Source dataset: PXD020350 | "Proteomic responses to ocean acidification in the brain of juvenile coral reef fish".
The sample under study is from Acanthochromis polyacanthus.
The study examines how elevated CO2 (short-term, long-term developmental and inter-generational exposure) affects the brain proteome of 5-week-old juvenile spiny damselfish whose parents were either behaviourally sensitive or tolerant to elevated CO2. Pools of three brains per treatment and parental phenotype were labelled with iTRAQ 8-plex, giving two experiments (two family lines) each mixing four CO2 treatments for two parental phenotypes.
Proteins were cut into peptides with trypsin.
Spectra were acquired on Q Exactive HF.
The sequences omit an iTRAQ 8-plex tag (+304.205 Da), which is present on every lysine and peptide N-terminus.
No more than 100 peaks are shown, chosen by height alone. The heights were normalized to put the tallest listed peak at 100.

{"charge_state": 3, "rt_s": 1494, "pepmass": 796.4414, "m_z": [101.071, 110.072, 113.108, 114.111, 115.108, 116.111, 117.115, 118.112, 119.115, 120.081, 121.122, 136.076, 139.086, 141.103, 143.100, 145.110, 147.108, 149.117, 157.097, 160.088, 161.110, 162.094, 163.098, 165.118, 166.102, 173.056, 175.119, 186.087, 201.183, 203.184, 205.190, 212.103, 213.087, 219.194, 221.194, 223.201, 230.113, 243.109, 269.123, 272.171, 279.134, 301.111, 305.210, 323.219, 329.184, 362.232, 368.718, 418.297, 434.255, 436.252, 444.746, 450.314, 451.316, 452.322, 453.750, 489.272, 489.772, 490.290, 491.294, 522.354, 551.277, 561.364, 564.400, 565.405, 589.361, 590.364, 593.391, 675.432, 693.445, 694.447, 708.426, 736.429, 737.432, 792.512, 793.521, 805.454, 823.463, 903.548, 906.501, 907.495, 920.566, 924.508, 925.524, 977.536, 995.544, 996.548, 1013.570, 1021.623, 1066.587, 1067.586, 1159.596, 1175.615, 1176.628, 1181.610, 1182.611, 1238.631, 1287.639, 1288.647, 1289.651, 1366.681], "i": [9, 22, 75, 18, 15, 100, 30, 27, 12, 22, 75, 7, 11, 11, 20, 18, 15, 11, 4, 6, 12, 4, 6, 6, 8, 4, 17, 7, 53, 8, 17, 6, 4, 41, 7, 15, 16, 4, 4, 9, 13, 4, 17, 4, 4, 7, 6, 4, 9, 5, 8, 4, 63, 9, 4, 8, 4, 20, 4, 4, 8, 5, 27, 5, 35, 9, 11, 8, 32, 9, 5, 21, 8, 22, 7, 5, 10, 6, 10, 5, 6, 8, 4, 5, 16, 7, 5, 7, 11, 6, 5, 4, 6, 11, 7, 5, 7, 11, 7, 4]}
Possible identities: {"GQVFSTAADGQTQVEIK": "very high"}
Mods: only the fixed ones | Chemical formula: C90[13C]14H171N27[15N]2O34 | Precursor error: +2.9 ppm | Cleavages seen: 16 of 16 | Source protein: Heat shock protein 9 (A0A3Q1F587) | Location: 412-428 | Protein's organism: Acanthochromis polyacanthus | Neutral mass: 2386.302 Da | Order not fixed by the main ion series: none
Fragment assignments: 116.111 -> tag reporter, 113.108 -> tag reporter, 121.122 -> tag reporter, 451.316 -> y1+, 589.361 -> b3+, 693.445 -> y3+, 117.115 -> tag reporter, 564.400 -> y2+, 118.112 -> tag reporter, 792.512 -> y4+, 736.429 -> b4+, 490.290 -> b2+, 114.111 -> tag reporter, 305.210 -> whole tag, 995.544 -> b7+, 115.108 -> tag reporter, 119.115 -> tag reporter, 1181.610 -> b9+, 1066.587 -> b8+, 823.463 -> b5+, 906.501 -> b6-H2O+, 452.322 -> y1+ isotope, 694.447 -> y3+ isotope, 101.071 -> imm Q, 590.364 -> b3+ isotope, 675.432 -> y3-H2O+, 737.432 -> b4+ isotope, 924.508 -> b6+, 1021.623 -> y6+, 1182.611 -> b9+ isotope, 362.232 -> b1+, 996.548 -> b7+ isotope, 793.521 -> y4+ isotope, 920.566 -> y5+, 903.548 -> y5-NH3+, 1067.586 -> b8+ isotope, 565.405 -> y2+ isotope, 561.364 -> a3+, 1238.631 -> b10+, 805.454 -> b5-H2O+, 977.536 -> b7-H2O+, 301.111 -> int DGQ, 329.184 -> int TQV, 1366.681 -> b11+, 491.294 -> b2+ isotope